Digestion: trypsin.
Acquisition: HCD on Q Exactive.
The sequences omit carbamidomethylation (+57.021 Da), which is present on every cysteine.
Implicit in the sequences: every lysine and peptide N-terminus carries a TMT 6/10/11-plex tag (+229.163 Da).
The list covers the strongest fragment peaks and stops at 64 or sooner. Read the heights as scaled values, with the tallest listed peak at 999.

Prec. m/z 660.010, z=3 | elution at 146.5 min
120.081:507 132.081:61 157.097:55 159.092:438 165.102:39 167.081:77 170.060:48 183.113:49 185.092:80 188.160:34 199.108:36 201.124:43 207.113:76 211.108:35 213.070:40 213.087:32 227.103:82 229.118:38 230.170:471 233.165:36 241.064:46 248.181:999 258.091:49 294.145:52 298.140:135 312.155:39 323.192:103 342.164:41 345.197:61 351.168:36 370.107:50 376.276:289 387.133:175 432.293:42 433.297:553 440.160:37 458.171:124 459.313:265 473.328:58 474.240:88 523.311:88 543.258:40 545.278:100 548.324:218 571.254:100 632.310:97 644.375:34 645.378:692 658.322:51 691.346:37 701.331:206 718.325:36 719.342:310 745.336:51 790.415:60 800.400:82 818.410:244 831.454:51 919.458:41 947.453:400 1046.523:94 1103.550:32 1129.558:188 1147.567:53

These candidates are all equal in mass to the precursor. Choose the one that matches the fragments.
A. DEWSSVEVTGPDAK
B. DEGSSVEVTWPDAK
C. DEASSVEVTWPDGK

Answer: C (DEASSVEVTWPDGK). Matched b and y ions per candidate: 3 for A, 3 for B and 15 for C.

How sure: firm
Assigned peaks: {"W immonium": 159.09, "int VT-H2O": 183.11, "int PD-CO": 185.09, "int VT": 201.12, "int VE-H2O": 211.11, "int PD": 213.09, "int VE": 229.12, "intact tag": 230.17, "y_4²⁺": 323.19, "b_1": 345.20, "y_1": 376.28, "y_2": 433.30, "b_2": 474.24, "b_3": 545.28, "y_3": 548.32, "b_4": 632.31, "y_4": 645.38, "a_5": 691.35, "b_5-H2O": 701.33, "b_5": 719.34, "a_6": 790.42, "b_6-H2O": 800.40, "b_6": 818.41, "y_5": 831.45, "a_7": 919.46, "b_7": 947.45, "b_8": 1046.52, "b_9-H2O": 1129.56, "b_9": 1147.57}